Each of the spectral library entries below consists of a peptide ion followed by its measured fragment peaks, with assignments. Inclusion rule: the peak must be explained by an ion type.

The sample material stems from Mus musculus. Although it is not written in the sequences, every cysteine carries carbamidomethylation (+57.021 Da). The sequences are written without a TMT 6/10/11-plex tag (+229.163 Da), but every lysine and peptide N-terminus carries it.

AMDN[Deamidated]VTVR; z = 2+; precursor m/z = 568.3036
158.09 0.063 [y1-NH3], 175.12 0.275 [y1], 230.17 1.000 [cleaved tag], 257.16 0.059 [y2-NH3], 273.21 0.059 [a1], 301.21 0.067 [b1], 474.30 0.236 [y4], 547.28 0.136 [b3], 589.33 0.119 [y5], 662.30 0.470 [b4],
761.37 0.108 [b5], 844.41 0.074 [b6-H2O], 862.42 0.081 [b6]
Posterior probability: 99%

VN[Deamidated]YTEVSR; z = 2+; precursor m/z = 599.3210
112.09 0.141 [Imm-R-NH3], 136.08 0.155 [Imm-Y], 158.09 0.307 [y1-NH3], 175.12 0.847 [y1], 203.10 0.051 [int. TE-CO], 230.17 1.000 [cleaved tag], 231.10 0.133 [int. TE], 244.14 0.051 [y2-H2O], 245.12 0.355 [y2-NH3], 251.10 0.082 [int. N[Deamidated]Y-CO],
262.15 0.163 [y2], 279.10 0.089 [int. N[Deamidated]Y], 301.24 0.291 [a1], 329.24 0.246 [b1], 344.19 0.117 [y3-NH3], 361.22 0.441 [y3], 362.14 0.098 [int. N[Deamidated]YT-H2O], 376.15 0.091 [int. YTE-H2O], 380.15 0.099 [int. N[Deamidated]YT], 394.16 0.092 [int. YTE],
444.27 0.846 [b2], 490.26 0.090 [y4], 509.19 0.105 [int. N[Deamidated]YTE], 579.34 0.074 [a3], 590.31 0.098 [precursor-H2O(2+)], 591.31 0.089 [y5], 607.33 0.382 [b3], 680.38 0.123 [a4], 690.37 0.201 [b4-H2O], 708.38 0.437 [b4],
736.36 0.074 [y6-H2O], 754.37 0.980 [y6], 809.43 0.272 [a5], 819.41 0.106 [b5-H2O], 837.42 0.864 [b5], 852.38 0.052 [y7-NH3], 869.40 0.371 [y7], 908.49 0.066 [a6], 936.49 0.118 [b6]
Posterior probability: 99%

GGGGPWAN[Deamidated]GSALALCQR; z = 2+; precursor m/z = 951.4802
112.09 0.056 [Imm-R-NH3], 133.04 0.102 [Imm-C(cam)], 157.13 0.065 [int. AL-CO], 158.09 0.103 [y1-NH3], 159.09 0.072 [Imm-W], 175.12 0.348 [y1], 185.13 0.079 [int. AL], 230.17 0.618 [cleaved tag], 256.14 0.133 [int. PW-CO], 259.20 0.108 [a1],
269.12 0.097 [int. GGGP], 274.12 0.056 [int. LC], 284.14 0.090 [int. PW], 286.15 0.150 [y2-NH3], 287.19 0.165 [b1], 289.10 0.151 [int. CQ], 303.18 0.115 [y2], 316.22 0.095 [a2], 344.21 0.193 [b2], 355.18 0.057 [int. PWA],
373.24 0.160 [a3], 401.24 0.264 [b3], 430.26 0.209 [a4], 446.18 0.214 [y3-NH3], 458.26 0.585 [b4], 463.21 0.127 [y3], 470.20 0.092 [int. PWAN[Deamidated]], 555.31 0.090 [b5], 559.27 0.066 [y4-NH3], 576.29 0.081 [y4],
647.33 0.111 [y5], 713.39 0.445 [a6], 741.39 0.366 [b6], 760.41 0.088 [y6], 784.43 0.069 [a7], 812.43 0.195 [b7], 831.45 0.075 [y7], 927.45 0.375 [b8], 975.51 1.000 [y9], 984.48 0.084 [b9],
1043.51 0.085 [a10], 1053.50 0.067 [b10-H2O], 1071.51 0.172 [b10], 1090.53 0.126 [y10], 1114.55 0.076 [a11], 1142.55 0.242 [b11], 1161.57 0.130 [y11], 1255.63 0.079 [b12], 1444.70 0.055 [y13], 1445.71 0.060 [y13 isotope]
Posterior probability: 99%

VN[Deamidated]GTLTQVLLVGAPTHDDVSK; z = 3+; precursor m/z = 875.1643
110.07 0.620 [Imm-H], 169.10 0.116 [int. AP], 212.10 0.118 [int. TQ-H2O], 226.12 0.142 [int. GAP], 230.11 0.260 [int. TQ], 230.17 0.821 [cleaved tag], 253.09 0.112 [int. HD], 329.24 0.120 [b1], 368.12 0.100 [int. HDD], 376.28 0.421 [y1],
444.27 0.275 [b2], 463.31 0.515 [y2], 465.25 0.190 [y6(2+)], 562.38 0.351 [y3], 602.34 0.556 [b4], 659.40 0.148 [y4-H2O], 677.41 0.382 [y4], 687.43 0.100 [a5], 715.42 0.687 [b5], 792.43 0.458 [y5],
798.46 0.271 [b6-H2O], 816.47 0.317 [b6], 916.53 0.103 [b16(2+)], 926.52 0.209 [b7-H2O], 929.49 0.188 [y6], 944.53 1.000 [b7], 1043.60 0.539 [b8], 1127.59 0.305 [y8], 1156.68 0.273 [b9], 1255.65 0.178 [y10]
Posterior probability: 99%